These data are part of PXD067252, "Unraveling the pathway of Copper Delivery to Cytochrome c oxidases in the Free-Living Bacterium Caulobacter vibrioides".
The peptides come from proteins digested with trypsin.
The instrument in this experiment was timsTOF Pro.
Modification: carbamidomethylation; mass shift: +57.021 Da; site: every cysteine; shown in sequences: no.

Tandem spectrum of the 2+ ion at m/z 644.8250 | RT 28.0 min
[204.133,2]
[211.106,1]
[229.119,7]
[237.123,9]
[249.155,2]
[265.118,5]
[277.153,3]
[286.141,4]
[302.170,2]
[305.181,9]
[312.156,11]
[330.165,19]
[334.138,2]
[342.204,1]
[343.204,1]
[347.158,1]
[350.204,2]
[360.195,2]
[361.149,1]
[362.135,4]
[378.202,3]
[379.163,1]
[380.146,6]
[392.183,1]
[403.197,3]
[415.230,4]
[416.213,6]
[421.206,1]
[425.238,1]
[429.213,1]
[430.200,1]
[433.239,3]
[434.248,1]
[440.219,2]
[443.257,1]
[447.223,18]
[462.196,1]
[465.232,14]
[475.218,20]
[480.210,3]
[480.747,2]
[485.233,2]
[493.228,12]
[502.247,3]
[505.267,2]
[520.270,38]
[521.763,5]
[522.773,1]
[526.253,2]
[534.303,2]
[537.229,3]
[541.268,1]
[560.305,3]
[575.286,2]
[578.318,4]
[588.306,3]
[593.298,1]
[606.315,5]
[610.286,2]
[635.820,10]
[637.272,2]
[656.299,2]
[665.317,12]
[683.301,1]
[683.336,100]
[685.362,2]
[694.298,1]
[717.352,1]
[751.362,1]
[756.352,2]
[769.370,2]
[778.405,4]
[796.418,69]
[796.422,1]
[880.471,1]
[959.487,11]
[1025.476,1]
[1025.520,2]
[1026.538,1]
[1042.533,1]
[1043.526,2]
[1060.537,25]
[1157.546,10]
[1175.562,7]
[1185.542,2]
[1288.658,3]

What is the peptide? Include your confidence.
LDTYIYSQTGK
Estimated confidence: very high

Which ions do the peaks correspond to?
683.336 [y6] | 796.418 [y7] | 520.270 [y5] | 1060.537 [y9] | 475.218 [b4-H2O] | 330.165 [b3] | 465.232 [a4] | 665.317 [y6-H2O] | 493.228 [b4] | 312.156 [b3-H2O] | 959.487 [y8] | 635.820 [prec-H2O 2+] | 1157.546 [y10-H2O] | 237.123 [internal-TY-CO] | 305.181 [y3] | 1175.562 [y10] | 229.119 [b2] | 380.146 [internal-DTY] | 416.213 [y4-NH3] | 606.315 [b5] | 265.118 [internal-TY] | 521.763 [y9-H2O 2+] | 362.135 [internal-DTY-H2O] | 778.405 [y7-H2O] | 415.230 [y4-H2O] | 578.318 [a5] | 480.210 [internal-YSQT] | 588.306 [b5-H2O] | 378.202 [internal-TYI] | 433.239 [y4] | 277.153 [internal-YI] | 769.370 [b6] | 440.219 [internal-YIY] | 302.170 [a3] | 204.133 [y2] | 1042.533 [y9-H2O] | 361.149 [internal-YSQ-H2O] | 541.268 [internal-TYIY] | 379.163 [internal-YSQ] | 211.106 [b2-H2O] | 751.362 [b6-H2O]

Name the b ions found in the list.
b2, b3, b4, b5 and b6.

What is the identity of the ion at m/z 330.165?
Identity of m/z 330.165: b3 - the first 3 residues (LDT), charge 1+.

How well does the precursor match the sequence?
theoretical_mz=644.8246; error=+0.6 ppm.

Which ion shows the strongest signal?
You are looking at y6 at m/z 683.336, which corresponds to the last 6 residues (YSQTGK), charge 1+.